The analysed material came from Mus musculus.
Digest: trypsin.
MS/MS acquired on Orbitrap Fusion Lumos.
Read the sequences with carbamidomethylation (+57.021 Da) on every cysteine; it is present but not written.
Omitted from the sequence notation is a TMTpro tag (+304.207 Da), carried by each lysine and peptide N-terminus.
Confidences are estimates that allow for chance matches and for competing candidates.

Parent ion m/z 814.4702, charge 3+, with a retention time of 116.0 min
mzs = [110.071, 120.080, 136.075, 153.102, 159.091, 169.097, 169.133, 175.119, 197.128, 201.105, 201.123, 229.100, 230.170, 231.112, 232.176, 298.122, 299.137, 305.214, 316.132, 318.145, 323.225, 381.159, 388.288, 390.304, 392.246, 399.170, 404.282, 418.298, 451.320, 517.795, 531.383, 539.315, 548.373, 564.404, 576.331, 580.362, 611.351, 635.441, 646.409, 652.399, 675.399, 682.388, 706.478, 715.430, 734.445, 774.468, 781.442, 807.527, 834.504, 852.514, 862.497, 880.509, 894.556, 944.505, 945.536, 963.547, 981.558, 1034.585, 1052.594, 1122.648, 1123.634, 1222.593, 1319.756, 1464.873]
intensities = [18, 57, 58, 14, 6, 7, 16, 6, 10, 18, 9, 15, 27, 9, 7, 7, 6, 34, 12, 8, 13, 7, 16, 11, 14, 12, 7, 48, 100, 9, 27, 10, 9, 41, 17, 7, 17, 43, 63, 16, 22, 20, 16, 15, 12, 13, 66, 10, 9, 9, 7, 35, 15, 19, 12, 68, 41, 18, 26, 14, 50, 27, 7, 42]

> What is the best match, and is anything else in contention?
ILDSFTAAPVPMSTAALK (confidence 99%)

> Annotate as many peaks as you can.
451.320 y1
564.404 y2
635.441 y3
706.478 y4
807.527 y5
894.556 y6
1122.648 y8
418.298 b1
531.383 b2
646.409 b3
880.509 b5
981.558 b6
1052.594 b7
1123.634 b8
1319.756 b10
715.430 b4-H2O
862.497 b5-H2O
963.547 b6-H2O
1034.585 b7-H2O
390.304 a1
852.514 a5
169.097 internal AP
169.133 internal PV-CO
197.128 internal PV
201.105 internal PM-CO
229.100 internal PM
298.122 internal PMS-H2O
316.132 internal PMS
120.080 imm(F)
305.214 tag ion
Likely interfering peptide: SFLEYYDFYEVACK, charge 3, m/z 814.74; its peaks: b2 539.315, y2 611.351, b3 652.399, y3 682.388, b4 781.442, b5 944.505, b7 1222.593